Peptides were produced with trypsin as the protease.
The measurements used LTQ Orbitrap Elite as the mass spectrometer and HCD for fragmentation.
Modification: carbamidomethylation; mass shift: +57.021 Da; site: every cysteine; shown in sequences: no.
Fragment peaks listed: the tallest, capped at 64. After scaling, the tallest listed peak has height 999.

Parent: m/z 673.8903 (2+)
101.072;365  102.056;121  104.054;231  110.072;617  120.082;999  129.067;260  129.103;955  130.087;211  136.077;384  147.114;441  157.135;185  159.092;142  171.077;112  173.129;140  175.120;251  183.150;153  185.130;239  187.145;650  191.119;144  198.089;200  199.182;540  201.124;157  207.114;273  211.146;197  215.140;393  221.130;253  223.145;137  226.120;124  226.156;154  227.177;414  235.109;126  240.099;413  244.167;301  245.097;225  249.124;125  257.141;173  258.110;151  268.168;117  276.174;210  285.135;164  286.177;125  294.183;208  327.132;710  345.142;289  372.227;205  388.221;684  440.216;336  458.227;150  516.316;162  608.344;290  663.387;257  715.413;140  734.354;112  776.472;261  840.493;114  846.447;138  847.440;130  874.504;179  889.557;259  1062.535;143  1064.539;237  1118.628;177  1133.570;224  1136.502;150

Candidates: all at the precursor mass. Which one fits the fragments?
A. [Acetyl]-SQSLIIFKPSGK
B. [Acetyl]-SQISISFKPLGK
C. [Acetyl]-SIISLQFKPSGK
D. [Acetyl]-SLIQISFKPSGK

Candidate A.

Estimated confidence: almost certain, 99%
Marked peaks:
mz,ion
147.114,y1
388.221,y4
516.316,y5
663.387,y6
776.472,y7
889.557,y8
258.110,b2
345.142,b3
458.227,b4
129.103,y1-18
130.087,y1-17
240.099,b2-18
327.132,b3-18
440.216,b4-18
102.056,a1
101.072,Q immonium
120.082,F immonium